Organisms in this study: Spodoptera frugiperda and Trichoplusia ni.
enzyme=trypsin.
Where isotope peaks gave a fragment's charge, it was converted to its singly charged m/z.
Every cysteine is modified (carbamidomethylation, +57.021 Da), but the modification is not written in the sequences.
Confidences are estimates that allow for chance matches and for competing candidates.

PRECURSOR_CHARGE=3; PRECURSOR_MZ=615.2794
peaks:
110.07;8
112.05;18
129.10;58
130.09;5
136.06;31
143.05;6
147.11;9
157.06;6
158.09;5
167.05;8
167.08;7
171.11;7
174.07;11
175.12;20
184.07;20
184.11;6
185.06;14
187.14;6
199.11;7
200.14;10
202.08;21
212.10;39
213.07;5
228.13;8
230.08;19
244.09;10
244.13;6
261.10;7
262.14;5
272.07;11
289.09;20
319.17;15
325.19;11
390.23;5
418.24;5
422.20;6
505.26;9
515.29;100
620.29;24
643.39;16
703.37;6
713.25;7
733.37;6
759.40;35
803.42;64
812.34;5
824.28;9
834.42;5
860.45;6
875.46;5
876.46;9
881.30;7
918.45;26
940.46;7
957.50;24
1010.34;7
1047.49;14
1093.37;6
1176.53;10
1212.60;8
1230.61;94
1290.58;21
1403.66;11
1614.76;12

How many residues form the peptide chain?
Peptide length = 16 residues.

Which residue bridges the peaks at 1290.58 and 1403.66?
Here the gap is 113.08, a match for leucine or isoleucine (L/I) with its residue mass of 113.08.

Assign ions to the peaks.
175.12 [y1 +R]; 319.17 [y3 +GS]; 418.24 [y4 +V]; 515.29 [y5 +P]; 643.39 [y6 +K]; 803.42 [y7 +C]; 918.45 [y8 +N[+0.9840]]; 1047.49 [y9 +E]; 1176.53 [y10 +E]; 1290.58 [y11 +N]; 1403.66 [y12 +L]; 1614.76 [y14 +PN]; 230.08 [b2 +ND]; 158.09 [y1-NH3]; 202.08 [a2]; 244.13 [int VGS]; 325.19 [int PNL]

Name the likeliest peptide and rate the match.
NDPNLNEEN[+0.9840]CKPVGSR (prob. 99%)

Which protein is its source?
E1 ubiquitin-activating enzyme (LOC118269427, A0A2H1X2R9, Spodoptera frugiperda), residues 425 to 440.

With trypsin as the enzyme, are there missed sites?
Missed sites: 0.